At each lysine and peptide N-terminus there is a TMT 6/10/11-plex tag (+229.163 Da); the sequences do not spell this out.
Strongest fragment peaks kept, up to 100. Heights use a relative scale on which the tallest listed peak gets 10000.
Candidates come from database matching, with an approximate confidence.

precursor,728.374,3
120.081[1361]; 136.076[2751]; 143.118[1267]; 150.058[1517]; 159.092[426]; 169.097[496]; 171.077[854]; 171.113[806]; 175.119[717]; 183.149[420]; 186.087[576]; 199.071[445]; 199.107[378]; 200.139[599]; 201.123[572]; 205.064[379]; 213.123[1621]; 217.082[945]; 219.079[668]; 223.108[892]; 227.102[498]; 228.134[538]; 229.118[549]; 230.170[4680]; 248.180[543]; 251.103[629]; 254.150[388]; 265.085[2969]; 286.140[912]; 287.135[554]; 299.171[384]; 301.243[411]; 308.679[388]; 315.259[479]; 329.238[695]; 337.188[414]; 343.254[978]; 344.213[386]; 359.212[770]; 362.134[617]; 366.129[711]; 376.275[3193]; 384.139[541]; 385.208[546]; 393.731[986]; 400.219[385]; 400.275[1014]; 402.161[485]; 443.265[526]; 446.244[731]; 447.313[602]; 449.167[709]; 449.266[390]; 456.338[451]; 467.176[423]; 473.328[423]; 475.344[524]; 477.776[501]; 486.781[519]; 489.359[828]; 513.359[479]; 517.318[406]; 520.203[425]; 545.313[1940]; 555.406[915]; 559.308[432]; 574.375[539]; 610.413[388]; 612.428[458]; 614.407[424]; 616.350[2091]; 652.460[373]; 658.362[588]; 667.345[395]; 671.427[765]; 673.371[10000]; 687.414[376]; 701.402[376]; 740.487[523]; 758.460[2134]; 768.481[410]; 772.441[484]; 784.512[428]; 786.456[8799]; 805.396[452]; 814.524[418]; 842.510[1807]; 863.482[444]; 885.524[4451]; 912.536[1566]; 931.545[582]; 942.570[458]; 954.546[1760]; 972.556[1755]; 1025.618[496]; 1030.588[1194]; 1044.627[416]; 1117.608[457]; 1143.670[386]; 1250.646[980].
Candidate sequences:
#1 ESVAGLVSYDTANIVGLDM (0.99)
Share of listed intensity explained: 59%; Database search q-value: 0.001; Protein: Identity crisis (idc, Q9VDQ3); Protein's organism: Drosophila melanogaster; Precursor neutral mass: 2182.100 Da; Order not shown by the fragments: Y9-D10, T11-L17
Fragment assignments: 673.371 b5 | 786.456 b6 | 230.170 cleaved tag | 885.524 b7 | 265.085 y2 | 136.076 immonium Y | 758.460 a6 | 616.350 b4 | 545.313 b3 | 954.546 b8-H2O | 972.556 b8 | 150.058 y1 | 143.118 VA-CO internal | 1250.646 b10 | 217.082 DT internal | 286.140 GLD internal | 223.108 SY-CO internal | 171.113 VA internal | 359.212 b1 | 446.244 b2 | 366.129 SYD internal | 251.103 SY internal | 200.139 NI-CO internal | 186.087 AN internal | 201.123 LD-CO internal | 287.135 TAN internal | 229.118 LD internal | 385.208 VGLD internal | 228.134 NI internal | 402.161 DTAN internal | 1117.608 b9-H2O | 199.071 DT-H2O internal | 467.176 SYDT internal | 517.318 a3 | 400.219 TANI internal | 299.171 ANI internal

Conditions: Sample species: Drosophila melanogaster. Sample details: run type: fraction series; strain: w1118; material: thorax (skeletal muscle), male; mixed conditions: age 1 week and 8 weeks; fraction: 15. The peptides come from proteins digested with trypsin. Fragmentation by HCD; spectra measured on Orbitrap Fusion.